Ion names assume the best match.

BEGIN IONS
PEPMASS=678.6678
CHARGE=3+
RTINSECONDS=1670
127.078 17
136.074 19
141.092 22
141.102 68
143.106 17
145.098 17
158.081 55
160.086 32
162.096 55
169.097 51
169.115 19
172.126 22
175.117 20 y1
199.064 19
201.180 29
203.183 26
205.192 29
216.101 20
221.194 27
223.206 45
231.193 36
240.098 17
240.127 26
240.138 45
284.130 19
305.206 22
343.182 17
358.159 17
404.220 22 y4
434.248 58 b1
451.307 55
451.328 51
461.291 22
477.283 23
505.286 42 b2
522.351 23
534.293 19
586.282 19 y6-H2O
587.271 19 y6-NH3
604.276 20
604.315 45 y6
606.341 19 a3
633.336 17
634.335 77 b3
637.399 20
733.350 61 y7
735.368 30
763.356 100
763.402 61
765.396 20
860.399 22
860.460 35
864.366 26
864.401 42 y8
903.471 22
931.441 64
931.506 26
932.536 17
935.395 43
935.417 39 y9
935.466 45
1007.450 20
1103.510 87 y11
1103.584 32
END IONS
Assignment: [iTRAQ8plex]-EAEEPAPAAMEAEAASR
Confidence: confident
Other candidates: none close
Calculated mass: 2032.9678 Da
Backbone bonds with an ion: 10 of 16
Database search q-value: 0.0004
Source protein: Tudor domain-containing protein (GARRE1, A0ABI8A734)
Position in protein: 454-470
Neutral mass: 2032.982 Da
Order not shown by the fragments: E4-A6, P7-A8, A12-E13, A14-S16

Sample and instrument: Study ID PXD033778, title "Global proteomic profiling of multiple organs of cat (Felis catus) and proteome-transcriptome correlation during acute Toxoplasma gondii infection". Sample: Felis catus. Experimental condition: time: 7 days post-infection. Proteins were subjected to digestion with trypsin. What were the spectra measured on? TripleTOF 5600.